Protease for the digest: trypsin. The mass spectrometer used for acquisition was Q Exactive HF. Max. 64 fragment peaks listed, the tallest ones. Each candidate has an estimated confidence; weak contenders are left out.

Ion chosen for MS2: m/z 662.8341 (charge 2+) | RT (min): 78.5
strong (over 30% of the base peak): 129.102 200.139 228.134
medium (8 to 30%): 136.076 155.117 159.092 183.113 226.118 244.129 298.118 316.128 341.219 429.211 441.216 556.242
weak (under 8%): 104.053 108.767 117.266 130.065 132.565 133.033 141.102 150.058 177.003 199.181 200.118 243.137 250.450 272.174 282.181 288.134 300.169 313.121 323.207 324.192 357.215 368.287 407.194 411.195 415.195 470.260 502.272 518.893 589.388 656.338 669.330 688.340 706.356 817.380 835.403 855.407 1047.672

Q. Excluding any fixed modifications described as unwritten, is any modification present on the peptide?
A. Yes; deamidation on N7.

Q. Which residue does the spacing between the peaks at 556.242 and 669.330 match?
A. Observed difference: 113.088. Matching residue: leucine or isoleucine (L/I). Residue mass: 113.084.

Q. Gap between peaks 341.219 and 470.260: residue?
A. The spacing of 129.041 matches glutamate (E), whose residue mass is 129.043.

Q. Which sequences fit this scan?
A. NLIEWLN(+0.98)KYM - 0.99

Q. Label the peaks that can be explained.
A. 200.139 [a2]; 228.134 [b2]; 341.219 [b3]; 136.076 [imm(Y)]; 244.129 [internal-N(+0.98)K]; 441.216 [y3]; 429.211 [internal-IEW]; 159.092 [imm(W)]; 316.128 [internal-EW]; 556.242 [y4]; 298.118 [internal-EW-H2O]; 150.058 [y1]; 313.121 [y2]; 324.192 [b3-NH3]; 855.407 [y6]; 288.134 [internal-EW-CO]; 323.207 [b3-H2O]; 415.195 [internal-WLN(+0.98)]; 272.174 [internal-WL-CO]; 656.338 [b5]; 470.260 [b4]; 357.215 [internal-LN(+0.98)K]; 407.194 [internal-N(+0.98)KY]; 300.169 [internal-WL]; 104.053 [imm(M)]; 669.330 [y5]

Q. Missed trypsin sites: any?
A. 1 (after K8).

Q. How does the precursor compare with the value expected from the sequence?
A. Theoretical m/z 662.8339; mass error +0.3 ppm.

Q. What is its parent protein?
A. Carboxymethylenebutenolidase homolog (CMBL, Q96DG6), residues 236 to 245.

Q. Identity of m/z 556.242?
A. The identity of the m/z 556.242 peak is y4: the last 4 residues (NKYM), charge 1+.